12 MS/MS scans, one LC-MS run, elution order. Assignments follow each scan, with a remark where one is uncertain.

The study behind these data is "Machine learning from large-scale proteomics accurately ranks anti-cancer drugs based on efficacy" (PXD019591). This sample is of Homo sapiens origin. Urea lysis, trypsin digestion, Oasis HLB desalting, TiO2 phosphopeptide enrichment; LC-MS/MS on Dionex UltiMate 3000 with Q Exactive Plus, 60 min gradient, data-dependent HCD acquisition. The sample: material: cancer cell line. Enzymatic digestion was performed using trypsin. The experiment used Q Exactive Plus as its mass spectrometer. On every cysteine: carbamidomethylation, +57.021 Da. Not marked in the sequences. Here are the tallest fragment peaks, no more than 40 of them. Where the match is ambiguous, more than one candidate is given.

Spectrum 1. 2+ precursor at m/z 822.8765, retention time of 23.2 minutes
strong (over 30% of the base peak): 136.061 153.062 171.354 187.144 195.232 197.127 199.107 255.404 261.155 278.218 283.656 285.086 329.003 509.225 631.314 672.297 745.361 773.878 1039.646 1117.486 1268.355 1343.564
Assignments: {"261.155": "y(2)", "631.314": "y(5)", "745.361": "y(6)", "1117.486": "y(9)", "1343.564": "y(11)", "672.297": "y(11)++", "197.127": "b(2)-H2O", "187.144": "a(2)"}
Putative IDs:
  ITSPEENENNQQNK [very likely, 90%]
Molecular formula: C65H105N21O29 | Bonds covered: 5 of 13

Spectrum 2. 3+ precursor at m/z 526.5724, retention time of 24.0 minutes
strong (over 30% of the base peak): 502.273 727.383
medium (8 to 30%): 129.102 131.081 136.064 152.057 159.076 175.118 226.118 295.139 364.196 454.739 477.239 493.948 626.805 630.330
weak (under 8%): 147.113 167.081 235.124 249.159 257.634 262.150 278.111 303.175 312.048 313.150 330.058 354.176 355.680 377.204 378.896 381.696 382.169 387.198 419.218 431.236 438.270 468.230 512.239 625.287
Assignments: {"175.118": "y(1)", "303.175": "y(2)", "431.236": "y(3)", "502.273": "y(4)", "630.330": "y(5)", "727.383": "y(6)", "364.196": "y(6)++", "159.076": "b(2)", "355.680": "y(6)-NH3++", "313.150": "b(4)-H2O", "625.287": "b(7)-H3PO4", "131.081": "a(2)", "226.118": "internal PQ", "354.176": "internal PQQ"}
Putative IDs:
  SATAS(+79.97)PQQPQAQQR [likely, 65%]
  SAT(+79.97)ASPQQPQAQQR [long shot, 30%]

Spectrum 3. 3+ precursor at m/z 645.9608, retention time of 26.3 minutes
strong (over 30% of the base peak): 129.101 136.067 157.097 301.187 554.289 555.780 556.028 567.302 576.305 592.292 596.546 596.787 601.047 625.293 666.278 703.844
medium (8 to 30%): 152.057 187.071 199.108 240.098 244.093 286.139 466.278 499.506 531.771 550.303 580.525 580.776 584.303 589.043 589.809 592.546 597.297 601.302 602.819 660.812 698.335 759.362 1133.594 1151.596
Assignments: {"301.187": "y(3)", "625.293": "y(11)++", "660.812": "y(12)++", "157.097": "b(2)", "286.139": "b(3)", "1151.596": "y(11)-H3PO4", "576.305": "y(11)-H3PO4++", "129.101": "a(2)", "584.303": "internal PTQEK"}
Putative IDs:
  VGEQDSAPTQEKPTS(+79.97)PGK [likely, 80%]
  VGEQDSAPTQEKPT(+79.97)SPGK [long shot, 10%]

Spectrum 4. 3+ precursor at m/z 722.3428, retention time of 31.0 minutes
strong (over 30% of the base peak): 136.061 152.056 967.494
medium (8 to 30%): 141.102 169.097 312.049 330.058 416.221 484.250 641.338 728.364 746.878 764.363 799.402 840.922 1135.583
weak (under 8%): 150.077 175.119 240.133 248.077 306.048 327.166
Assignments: {"175.119": "y(1)", "416.221": "y(4)", "641.338": "y(6)", "728.364": "y(7)", "799.402": "y(8)", "967.494": "y(10)", "484.250": "y(10)++", "1135.583": "y(12)", "764.363": "b(8)-H3PO4", "141.102": "internal PA-CO", "169.097": "internal PA", "240.133": "internal APA", "327.166": "internal PAAS"}
Putative IDs:
  TPADRGPS(+79.97)PAPAPAASPQPGSR [toss-up, 45%]
  T(+79.97)PADRGPSPAPAPAASPQPGSR [toss-up, 45%]

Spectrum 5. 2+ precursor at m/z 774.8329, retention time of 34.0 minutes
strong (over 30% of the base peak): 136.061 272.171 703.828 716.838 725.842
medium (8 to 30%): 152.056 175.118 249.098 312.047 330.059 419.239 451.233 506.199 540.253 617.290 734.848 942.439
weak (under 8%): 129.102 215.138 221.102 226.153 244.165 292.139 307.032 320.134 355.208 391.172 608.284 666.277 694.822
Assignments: {"175.118": "y(1)", "419.239": "y(3)", "249.098": "b(2)", "320.134": "b(3)", "391.172": "b(4)", "506.199": "b(5)", "221.102": "a(2)", "292.139": "a(3)", "725.842": "precursor-H3PO4++"}
Putative IDs:
  (-17.03)-QHAADT(+79.97)SEARPFR [toss-up, 55%]
  (-17.03)-QHAADTS(+79.97)EARPFR [toss-up, 45%]

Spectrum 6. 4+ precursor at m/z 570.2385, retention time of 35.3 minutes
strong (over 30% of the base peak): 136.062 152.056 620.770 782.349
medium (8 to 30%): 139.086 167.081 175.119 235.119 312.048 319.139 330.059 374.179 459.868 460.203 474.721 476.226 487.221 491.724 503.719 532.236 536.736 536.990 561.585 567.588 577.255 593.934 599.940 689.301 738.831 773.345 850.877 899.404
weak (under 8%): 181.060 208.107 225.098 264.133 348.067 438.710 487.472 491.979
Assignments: {"175.119": "y(1)", "476.226": "y(3)", "374.179": "y(5)++", "460.203": "y(7)++", "503.719": "y(8)++", "577.255": "y(9)++", "620.770": "y(10)++", "689.301": "y(11)++", "459.868": "y(11)+++", "738.831": "y(12)++", "782.349": "y(13)++", "850.877": "y(14)++", "567.588": "y(14)+++", "899.404": "y(15)++", "599.940": "y(15)+++", "773.345": "y(13)-H2O++", "225.098": "internal HS", "235.119": "internal PH"}
Putative IDs:
  ESS(+79.97)PPHSVHSFSGDRDWDR [likely, 75%]
  ES(+79.97)SPPHSVHSFSGDRDWDR [long shot, 20%]

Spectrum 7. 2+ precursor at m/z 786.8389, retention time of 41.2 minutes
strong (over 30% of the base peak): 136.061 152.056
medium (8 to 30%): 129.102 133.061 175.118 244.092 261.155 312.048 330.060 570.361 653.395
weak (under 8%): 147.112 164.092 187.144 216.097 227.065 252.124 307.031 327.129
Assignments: {"147.112": "y(1)", "261.155": "y(2)", "570.361": "y(5)", "244.092": "b(2)", "129.102": "y(1)-H2O", "653.395": "y(6)-H3PO4", "227.065": "b(2)-NH3", "327.129": "b(3)-H2O", "216.097": "a(2)"}
Putative IDs:
  DQTAS(+79.97)APAT(+79.97)PLVNK [toss-up, 60%]
  DQT(+79.97)ASAPAT(+79.97)PLVNK [long shot, 25%]

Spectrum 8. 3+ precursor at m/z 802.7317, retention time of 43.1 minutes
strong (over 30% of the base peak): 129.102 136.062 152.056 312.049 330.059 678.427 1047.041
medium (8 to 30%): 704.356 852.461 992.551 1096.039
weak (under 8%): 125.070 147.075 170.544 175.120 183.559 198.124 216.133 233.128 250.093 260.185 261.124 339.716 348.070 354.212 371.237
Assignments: {"175.120": "y(1)", "371.237": "y(3)", "678.427": "y(6)", "339.716": "y(6)++", "1096.039": "y(19)++", "216.133": "b(2)", "354.212": "y(3)-NH3", "852.461": "y(16)-H3PO4++", "1047.041": "y(19)-H3PO4++", "198.124": "b(2)-H2O"}
Putative IDs:
  SKPYEGSQRNST(+79.97)ELAPPLPVR [long shot, 35%]
  SKPYEGSQRNS(+79.97)TELAPPLPVR [long shot, 30%]
  SKPYEGS(+79.97)QRNSTELAPPLPVR [long shot, 25%]

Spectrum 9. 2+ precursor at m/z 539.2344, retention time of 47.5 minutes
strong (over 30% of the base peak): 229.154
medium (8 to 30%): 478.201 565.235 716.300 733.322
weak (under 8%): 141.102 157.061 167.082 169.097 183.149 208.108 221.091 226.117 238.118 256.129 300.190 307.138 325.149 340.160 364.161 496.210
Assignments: {"229.154": "y(2)", "300.190": "y(3)", "157.061": "b(2)-H3PO4", "325.149": "b(4)-H3PO4", "496.210": "b(6)-H3PO4", "141.102": "internal PA-CO", "169.097": "internal PA", "226.117": "internal PAG", "238.118": "internal SPA-H2O", "256.129": "internal SPA", "340.160": "internal PAGN"}
Putative IDs:
  SS(+79.97)PAGNSPAPL [likely, 80%]
  S(+79.97)SPAGNSPAPL [long shot, 10%]
  SSPAGNS(+79.97)PAPL [long shot, 5%]

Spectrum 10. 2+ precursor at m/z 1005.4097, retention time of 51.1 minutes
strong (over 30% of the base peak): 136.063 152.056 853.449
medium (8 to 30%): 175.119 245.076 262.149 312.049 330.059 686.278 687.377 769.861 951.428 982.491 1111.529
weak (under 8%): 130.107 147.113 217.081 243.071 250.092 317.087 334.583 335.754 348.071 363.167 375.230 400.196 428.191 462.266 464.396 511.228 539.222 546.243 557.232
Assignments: {"175.119": "y(1)", "262.149": "y(2)", "375.230": "y(3)", "462.266": "y(4)", "687.377": "y(6)", "951.428": "y(8)", "245.076": "b(2)", "853.449": "y(8)-H3PO4", "982.491": "y(9)-H3PO4", "1111.529": "y(10)-H3PO4", "769.861": "y(14)-H3PO4++", "217.081": "a(2)", "428.191": "internal PSGW", "557.232": "internal PSGWE", "686.278": "internal PSGWEE"}
Putative IDs:
  DEEPSGWEEPS(+79.97)PQSISR [near certain, 99%]
Molecular formula: C81H121N22O36P | Bonds covered: 7 of 16

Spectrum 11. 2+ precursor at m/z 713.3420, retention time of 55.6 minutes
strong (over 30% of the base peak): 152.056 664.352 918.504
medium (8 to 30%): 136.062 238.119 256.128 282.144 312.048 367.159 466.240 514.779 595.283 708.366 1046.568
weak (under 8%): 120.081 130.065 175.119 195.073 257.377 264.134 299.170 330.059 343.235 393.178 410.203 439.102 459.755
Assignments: {"175.119": "y(1)", "466.240": "y(4)", "595.283": "y(5)", "708.366": "y(6)", "918.504": "y(8)", "459.755": "y(8)++", "1046.568": "y(9)", "514.779": "y(9)-H2O++", "282.144": "b(3)-H3PO4", "410.203": "b(4)-H3PO4", "664.352": "precursor-H3PO4++", "120.081": "Imm-F"}
Putative IDs:
  T(+79.97)PTQPLLESGFR [very likely, 90%]
  TPT(+79.97)QPLLESGFR [long shot, 10%]
Molecular formula: C60H97N16O22P | Bonds covered: 6 of 11

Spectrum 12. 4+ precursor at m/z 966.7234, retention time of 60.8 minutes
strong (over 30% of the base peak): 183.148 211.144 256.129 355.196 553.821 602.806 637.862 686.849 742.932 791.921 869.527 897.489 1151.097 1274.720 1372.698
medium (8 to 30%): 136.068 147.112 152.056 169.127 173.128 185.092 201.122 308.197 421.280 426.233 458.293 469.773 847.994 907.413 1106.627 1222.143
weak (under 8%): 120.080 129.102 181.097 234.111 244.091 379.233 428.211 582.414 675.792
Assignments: {"147.112": "y(1)", "458.293": "y(4)", "869.527": "y(8)", "602.806": "y(11)++", "1372.698": "y(13)", "686.849": "y(13)++", "791.921": "y(15)++", "129.102": "y(1)-H2O", "469.773": "y(9)-H3PO4++", "1106.627": "y(11)-H3PO4", "553.821": "y(11)-H3PO4++", "1274.720": "y(13)-H3PO4", "637.862": "y(13)-H3PO4++", "742.932": "y(15)-H3PO4++", "847.994": "y(17)-H3PO4++", "675.792": "b(15)-H3PO4++", "183.148": "internal PL-CO", "185.092": "internal PS", "211.144": "internal PL", "256.129": "internal PSA", "308.197": "internal PIP", "379.233": "internal PIPA", "421.280": "internal PIPI", "428.211": "internal GQLE"}
Putative IDs:
  GSNPLDGRDS(+79.97)PSAGGPVGQLEPIPIPAPAS(+79.97)PGTRPTLK [toss-up, 50%]